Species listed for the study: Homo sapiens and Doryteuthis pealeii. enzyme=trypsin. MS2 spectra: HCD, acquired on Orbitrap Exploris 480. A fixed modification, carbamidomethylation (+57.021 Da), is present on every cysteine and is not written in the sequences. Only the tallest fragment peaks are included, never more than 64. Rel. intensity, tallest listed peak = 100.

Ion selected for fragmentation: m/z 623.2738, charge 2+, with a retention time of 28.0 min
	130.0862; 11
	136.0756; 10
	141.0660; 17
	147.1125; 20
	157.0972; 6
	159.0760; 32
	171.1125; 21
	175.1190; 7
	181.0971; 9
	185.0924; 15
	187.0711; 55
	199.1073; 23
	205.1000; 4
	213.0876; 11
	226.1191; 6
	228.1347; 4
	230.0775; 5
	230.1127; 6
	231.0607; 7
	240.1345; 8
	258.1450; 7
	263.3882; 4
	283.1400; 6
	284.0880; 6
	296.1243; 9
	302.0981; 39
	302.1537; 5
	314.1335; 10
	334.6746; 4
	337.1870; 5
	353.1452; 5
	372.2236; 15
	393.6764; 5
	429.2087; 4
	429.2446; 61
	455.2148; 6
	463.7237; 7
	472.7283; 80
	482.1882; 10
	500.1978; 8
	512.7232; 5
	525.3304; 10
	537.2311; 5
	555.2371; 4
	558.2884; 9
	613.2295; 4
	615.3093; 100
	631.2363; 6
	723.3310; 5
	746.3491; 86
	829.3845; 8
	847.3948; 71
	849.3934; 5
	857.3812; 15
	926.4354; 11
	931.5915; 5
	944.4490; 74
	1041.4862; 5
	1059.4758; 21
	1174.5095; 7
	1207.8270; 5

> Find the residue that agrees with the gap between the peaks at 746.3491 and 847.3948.
Subtraction gives 101.0457, which matches the residue mass of threonine (T) (101.0477).

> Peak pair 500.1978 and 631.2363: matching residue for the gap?
The observed gap, 131.0385, agrees with the residue mass of methionine (M), 131.0405.

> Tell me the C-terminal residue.
K (lysine).

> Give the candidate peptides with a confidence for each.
{"ADDPTMGEGPQK": "99%"}

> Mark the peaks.
615.3093 [y6] | 746.3491 [y7] | 472.7283 [y9^2] | 944.4490 [y9] | 847.3948 [y8] | 429.2446 [y4] | 187.0711 [b2] | 302.0981 [b3] | 159.0760 [a2] | 199.1073 [internal-PT] | 1059.4758 [y10] | 171.1125 [internal-PT-28] | 147.1125 [y1] | 185.0924 [internal-DP-28] | 372.2236 [y3] | 130.0862 [y1-17] | 926.4354 [y9-18] | 213.0876 [internal-DP] | 314.1335 [internal-DPT] | 482.1882 [b5-18] | 296.1243 [internal-DPT-18] | 181.0971 [internal-PT-18] | 558.2884 [y5] | 500.1978 [b5] | 829.3845 [y8-18] | 258.1450 [y2-17] | 231.0607 [internal-DD] | 1174.5095 [y11] | 463.7237 [y9-18^2] | 631.2363 [b6] | 226.1191 [internal-PQ] | 284.0880 [b3-18] | 283.1400 [internal-GPQ] | 613.2295 [b6-18]

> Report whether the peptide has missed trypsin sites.
No site was missed.

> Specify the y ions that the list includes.
y1, y3, y4, y5, y6, y7, y8, y9, y10 and y11.

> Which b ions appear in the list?
b2, b3, b5 and b6.